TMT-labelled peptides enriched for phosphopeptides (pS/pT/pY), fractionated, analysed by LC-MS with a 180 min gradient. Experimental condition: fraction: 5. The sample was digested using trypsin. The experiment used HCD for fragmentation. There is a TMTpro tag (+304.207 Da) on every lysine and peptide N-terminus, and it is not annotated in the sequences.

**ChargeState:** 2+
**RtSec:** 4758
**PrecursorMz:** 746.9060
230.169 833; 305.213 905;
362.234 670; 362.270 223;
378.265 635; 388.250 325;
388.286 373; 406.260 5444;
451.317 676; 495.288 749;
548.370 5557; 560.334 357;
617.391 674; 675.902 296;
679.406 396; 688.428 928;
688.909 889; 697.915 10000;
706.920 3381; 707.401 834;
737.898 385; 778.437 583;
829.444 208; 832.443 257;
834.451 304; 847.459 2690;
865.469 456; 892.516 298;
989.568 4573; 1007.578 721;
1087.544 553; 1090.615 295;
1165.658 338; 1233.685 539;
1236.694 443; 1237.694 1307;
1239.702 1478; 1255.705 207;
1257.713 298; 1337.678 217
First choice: TPGFAS(+79.97)PK
Probability: 99%
Mods: phosphorylation on S6
Chemical formula: C53[13C]14H108N11[15N]4O20P
Observed mass: 1491.797 Da
Peaks accounted for:
mz,ion
305.213,intact tag
378.265,a1
406.260,b1
451.317,y1
495.288,y7-98^2
548.370,y2
560.334,b3
617.391,y3-98
679.406,a4
688.428,y4-98
697.915,precursor-98^2
707.401,b4
737.898,precursor-18^2
778.437,b5
847.459,b6-98
892.516,y6-98
989.568,y7-98
1087.544,y7